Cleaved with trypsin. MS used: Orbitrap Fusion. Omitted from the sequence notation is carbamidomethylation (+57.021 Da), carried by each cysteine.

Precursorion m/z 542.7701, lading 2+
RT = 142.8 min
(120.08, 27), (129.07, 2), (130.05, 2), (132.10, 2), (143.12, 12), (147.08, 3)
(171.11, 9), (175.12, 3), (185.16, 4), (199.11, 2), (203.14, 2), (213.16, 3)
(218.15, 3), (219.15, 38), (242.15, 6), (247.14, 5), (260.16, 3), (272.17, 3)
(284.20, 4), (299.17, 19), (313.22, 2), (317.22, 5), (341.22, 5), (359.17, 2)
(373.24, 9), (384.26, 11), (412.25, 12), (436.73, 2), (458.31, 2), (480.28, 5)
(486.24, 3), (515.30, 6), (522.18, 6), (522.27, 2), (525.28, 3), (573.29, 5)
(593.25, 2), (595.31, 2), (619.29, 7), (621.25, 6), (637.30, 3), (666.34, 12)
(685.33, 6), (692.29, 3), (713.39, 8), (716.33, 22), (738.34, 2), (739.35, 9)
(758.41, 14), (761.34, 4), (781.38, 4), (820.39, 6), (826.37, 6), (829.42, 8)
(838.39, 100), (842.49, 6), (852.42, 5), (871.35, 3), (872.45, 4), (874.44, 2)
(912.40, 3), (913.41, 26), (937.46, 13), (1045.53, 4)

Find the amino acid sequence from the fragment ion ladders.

Precursor (2+) at m/z 542.7701: neutral mass 1083.526 Da.

y series, C-terminal residue first, counted from water plus a proton (19.018):
y2 218.15: +199.13 = a gap (could be A + K, in either order)
y3 317.22: +99.07 = V
y4 480.28: +163.06 = Y
y5 595.31: +115.03 = D
y6 666.34: +71.03 = A
y7 781.38: +115.04 = D
y8 838.39: +57.01 = G
y9 937.46: +99.07 = V
From the last y ion to the intact peptide (MH+): 147.07 = F

Partial sequence: FVGDADYV{199.13}.

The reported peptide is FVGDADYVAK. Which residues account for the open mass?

AK weighs 199.132, for the gap of 199.13.
Whole peptide: calculated 1083.524 Da, measured 1083.526.

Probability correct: 0.99
Peaks accounted for: 838.39 y(8), 219.15 a(2), 120.08 F immonium, 937.46 y(9), 143.12 internal-VA-CO, 666.34 y(6), 171.11 internal-VA, 820.39 y(8)-H2O, 247.14 b(2), 317.22 y(3), 480.28 y(4), 781.38 y(7), 218.15 y(2), 595.31 y(5)